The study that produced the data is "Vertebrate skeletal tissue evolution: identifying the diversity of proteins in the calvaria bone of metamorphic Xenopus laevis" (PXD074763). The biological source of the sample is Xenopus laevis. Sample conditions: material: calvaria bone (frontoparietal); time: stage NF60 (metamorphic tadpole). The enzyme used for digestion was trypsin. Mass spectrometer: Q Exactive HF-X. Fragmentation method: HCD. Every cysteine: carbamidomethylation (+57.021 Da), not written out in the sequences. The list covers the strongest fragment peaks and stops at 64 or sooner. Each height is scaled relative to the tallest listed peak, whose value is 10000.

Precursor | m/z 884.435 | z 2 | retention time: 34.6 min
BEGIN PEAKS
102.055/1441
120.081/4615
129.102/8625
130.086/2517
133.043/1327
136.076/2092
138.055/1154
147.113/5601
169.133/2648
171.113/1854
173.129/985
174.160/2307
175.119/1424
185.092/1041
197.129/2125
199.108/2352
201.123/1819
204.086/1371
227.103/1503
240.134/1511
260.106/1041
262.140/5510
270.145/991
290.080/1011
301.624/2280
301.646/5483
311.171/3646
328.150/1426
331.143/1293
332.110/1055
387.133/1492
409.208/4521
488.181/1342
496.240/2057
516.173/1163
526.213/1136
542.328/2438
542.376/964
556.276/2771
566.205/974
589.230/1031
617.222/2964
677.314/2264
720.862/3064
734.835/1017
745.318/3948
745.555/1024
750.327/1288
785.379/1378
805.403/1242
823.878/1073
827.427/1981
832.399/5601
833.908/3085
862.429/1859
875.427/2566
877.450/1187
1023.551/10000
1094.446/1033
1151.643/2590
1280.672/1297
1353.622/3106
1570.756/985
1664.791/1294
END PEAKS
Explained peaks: 102.055: Imm-E | 120.081: Imm-F | 129.102: y1-H2O+ | 130.086: y1-NH3+ | 133.043: Imm-C(cam) | 147.113: y1+ | 169.133: int PV-CO | 171.113: a2+ | 197.129: int PV | 199.108: b2+ | 227.103: int PE | 262.140: y2+ | 290.080: int EC | 328.150: b3+ | 387.133: int PEC | 409.208: y3+ | 488.181: b4+ | 516.173: int PECE | 556.276: y4+ | 589.230: a5+ | 617.222: b5+ | 720.862: y12++ | 745.318: b6+ | 785.379: y13++ | 827.427: y7+ | 833.908: y14++ | 875.427: parent-H2O++ | 1023.551: y9+ | 1151.643: y10+
Proposed sequence: TPECEKPVGTLFFDK
How sure: firm
Other contenders: none in contention
PTMs: only the fixed ones
Intensity explained: 58%
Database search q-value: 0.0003
Order taken from the database: P7-V8, G9-L11